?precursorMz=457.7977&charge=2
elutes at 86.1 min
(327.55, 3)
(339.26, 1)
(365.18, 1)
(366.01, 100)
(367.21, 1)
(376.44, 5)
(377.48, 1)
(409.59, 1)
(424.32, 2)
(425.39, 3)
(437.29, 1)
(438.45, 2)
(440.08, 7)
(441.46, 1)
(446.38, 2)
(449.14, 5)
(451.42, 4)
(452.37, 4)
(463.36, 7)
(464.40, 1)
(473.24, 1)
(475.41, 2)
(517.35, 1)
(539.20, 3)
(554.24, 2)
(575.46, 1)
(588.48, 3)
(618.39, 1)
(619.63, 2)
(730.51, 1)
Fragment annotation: 376.44 -> y1 +K[TMT6plex] | 463.36 -> y2 +S | 366.01 -> y5 2+ +PGL | 452.37 -> b5 | 424.32 -> a5 | 377.48 -> y1 iso1 | 464.40 -> y2 iso1
Peptide: ALPGLSK[TMT6plex] [highly likely, 90%]
Chemical formula: C39[13C]4H76N9[15N]O11; Intensity explained: 70%; Bonds covered: 3 of 6; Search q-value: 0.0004; Source protein: Latent-transforming growth factor beta-binding protein 1 (Ltbp1, Q8CG19); Species: Mus musculus; Observed mass: 913.581 Da

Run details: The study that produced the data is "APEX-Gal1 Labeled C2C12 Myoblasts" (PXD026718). Material from Mus musculus was analysed. Recorded for this sample: strain: C2C12; material: myoblast cells; treatment: APEX-galectin-1 proximity labeling; extract: streptavidin enrichment of biotinylated proteins. Protein digestion was performed with trypsin. MS/MS on Orbitrap Fusion, fragmentation by CID. The fragment scans are low resolution (about ±0.5 m/z).